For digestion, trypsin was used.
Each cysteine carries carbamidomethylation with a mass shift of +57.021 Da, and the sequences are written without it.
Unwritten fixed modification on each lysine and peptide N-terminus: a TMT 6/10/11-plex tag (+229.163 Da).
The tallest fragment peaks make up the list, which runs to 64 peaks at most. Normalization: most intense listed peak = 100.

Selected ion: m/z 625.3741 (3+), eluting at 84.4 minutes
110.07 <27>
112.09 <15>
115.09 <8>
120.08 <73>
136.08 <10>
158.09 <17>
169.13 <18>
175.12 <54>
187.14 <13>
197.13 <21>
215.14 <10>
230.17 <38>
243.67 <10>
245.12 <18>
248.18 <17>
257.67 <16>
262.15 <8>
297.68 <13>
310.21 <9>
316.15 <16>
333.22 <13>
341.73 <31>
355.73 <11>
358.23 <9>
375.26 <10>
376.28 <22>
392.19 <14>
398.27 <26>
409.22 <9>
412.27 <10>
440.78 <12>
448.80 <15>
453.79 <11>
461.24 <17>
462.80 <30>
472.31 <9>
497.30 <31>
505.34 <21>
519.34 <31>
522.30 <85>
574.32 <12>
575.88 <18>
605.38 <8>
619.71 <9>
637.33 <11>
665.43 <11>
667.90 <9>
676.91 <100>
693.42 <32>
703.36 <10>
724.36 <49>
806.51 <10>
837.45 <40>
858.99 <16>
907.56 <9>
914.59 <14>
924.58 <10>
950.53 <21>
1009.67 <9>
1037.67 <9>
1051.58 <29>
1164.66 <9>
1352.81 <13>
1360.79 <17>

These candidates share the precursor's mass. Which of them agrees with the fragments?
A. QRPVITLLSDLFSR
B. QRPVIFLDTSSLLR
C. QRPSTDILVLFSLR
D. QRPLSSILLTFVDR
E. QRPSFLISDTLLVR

QRPVITLLSDLFSR, option A. In terms of matched b and y ions, the counts are 22 for A, 8 for B, 7 for C, 5 for D and 4 for E.

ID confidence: very strong, 99%
Annotation: {"175.12": "y1 +R", "262.15": "y2 +S", "409.22": "y3 +F", "522.30": "y4 +L", "637.33": "y5 +D", "724.36": "y6 +S", "837.45": "y7 +L", "950.53": "y8 +L", "1051.58": "y9 +T", "1164.66": "y10 +I", "1360.79": "y12 +PV", "358.23": "b1 +Q", "257.67": "b2^2 +R", "355.73": "b4^2 +PV", "412.27": "b5^2 +I", "924.58": "b6 +T", "462.80": "b6^2", "1037.67": "b7 +L", "519.34": "b7^2", "575.88": "b8^2 +L", "1352.81": "b10 +SD", "676.91": "b10^2", "158.09": "y1-NH3", "245.12": "y2-NH3", "392.19": "y3-NH3", "574.32": "y10-NH3^2", "497.30": "b2-NH3", "297.68": "b3-NH3^2", "693.42": "b4-NH3", "806.51": "b5-NH3", "907.56": "b6-NH3", "453.79": "b6-H2O^2", "667.90": "b10-H2O^2", "1009.67": "a7", "169.13": "int. PV-CO", "187.14": "int. IT-CO", "197.13": "int. PV", "215.14": "int. IT", "310.21": "int. PVI", "316.15": "int. LSD", "112.09": "imm R-NH3", "120.08": "imm F", "230.17": "whole tag"}